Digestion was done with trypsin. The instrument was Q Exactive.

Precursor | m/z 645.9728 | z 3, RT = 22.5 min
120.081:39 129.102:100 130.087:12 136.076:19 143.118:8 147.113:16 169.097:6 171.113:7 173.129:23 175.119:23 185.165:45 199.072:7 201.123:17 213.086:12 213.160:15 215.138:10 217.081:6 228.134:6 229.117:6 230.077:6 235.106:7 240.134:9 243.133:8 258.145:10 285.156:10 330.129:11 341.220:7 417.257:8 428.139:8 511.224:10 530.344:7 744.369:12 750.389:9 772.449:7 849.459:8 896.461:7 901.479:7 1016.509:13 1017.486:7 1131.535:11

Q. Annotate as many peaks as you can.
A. y1 175.119, y3 417.257, y4 530.344, y6 772.449, y7 901.479, y8 1016.509, y9 1131.535, b2 213.160, a2 185.165, immonium F 120.081

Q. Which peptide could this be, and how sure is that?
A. VLESNDFDDENQLNKR
P(correct): 0.99
Other contenders: nothing close

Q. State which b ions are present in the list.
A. b2.

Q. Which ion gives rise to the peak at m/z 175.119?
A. m/z 175.119, ion y1, the last residue (R), charge 1+.

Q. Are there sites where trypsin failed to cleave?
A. Cleavage did not occur after K15; the total is 1.

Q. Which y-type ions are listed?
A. y1, y3, y4, y6, y7, y8 and y9.